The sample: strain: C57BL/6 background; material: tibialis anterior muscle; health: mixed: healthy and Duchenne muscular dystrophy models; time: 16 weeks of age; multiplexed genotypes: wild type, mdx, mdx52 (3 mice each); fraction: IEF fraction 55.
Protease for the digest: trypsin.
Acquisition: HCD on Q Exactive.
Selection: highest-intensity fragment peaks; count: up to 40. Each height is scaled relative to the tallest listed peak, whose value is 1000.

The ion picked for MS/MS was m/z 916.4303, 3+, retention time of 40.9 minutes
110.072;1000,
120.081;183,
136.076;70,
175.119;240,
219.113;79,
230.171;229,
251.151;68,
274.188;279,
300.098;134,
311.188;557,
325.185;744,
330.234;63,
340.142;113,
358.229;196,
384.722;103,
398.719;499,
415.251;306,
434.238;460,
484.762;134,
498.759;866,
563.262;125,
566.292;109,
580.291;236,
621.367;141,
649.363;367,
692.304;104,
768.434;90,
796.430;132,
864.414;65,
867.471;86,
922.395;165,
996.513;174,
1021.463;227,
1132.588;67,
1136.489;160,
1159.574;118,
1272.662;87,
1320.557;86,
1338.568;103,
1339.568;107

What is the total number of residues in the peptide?
Length: 20 residues.

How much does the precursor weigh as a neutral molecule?
The expression (m/z − 1.00728) × 3 evaluates to 2746.269 Da.

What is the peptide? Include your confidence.
[TMT6plex]-QGPHFAEYLHW[Oxidation]DVTEEC[Carbamidomethyl]EVR, 90%

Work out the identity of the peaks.
175.119  y1
274.188  y2
563.262  y4
692.304  y5
922.395  y7
1021.463  y8
1136.489  y9
1338.568  y10
358.229  b1
415.251  b2
649.363  b4
325.185  b4^2
796.430  b5
398.719  b5^2
867.471  b6
434.238  b6^2
996.513  b7
498.759  b7^2
1159.574  b8
580.291  b8^2
1272.662  b9
1320.557  y10-H2O
330.234  a1
621.367  a4
768.434  a5
219.113  FA internal
251.151  LH internal
340.142  HW[Oxidation] internal
110.072  imm(H)
120.081  imm(F)
136.076  imm(Y)
230.171  whole tag
1339.568  y10 M+1

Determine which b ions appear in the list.
b1, b2, b4, b5, b6, b7, b8 and b9.

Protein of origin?
Myomesin 2 (Myom2, Q14BI5), residues 1128 to 1147.

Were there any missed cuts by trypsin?
Zero missed sites.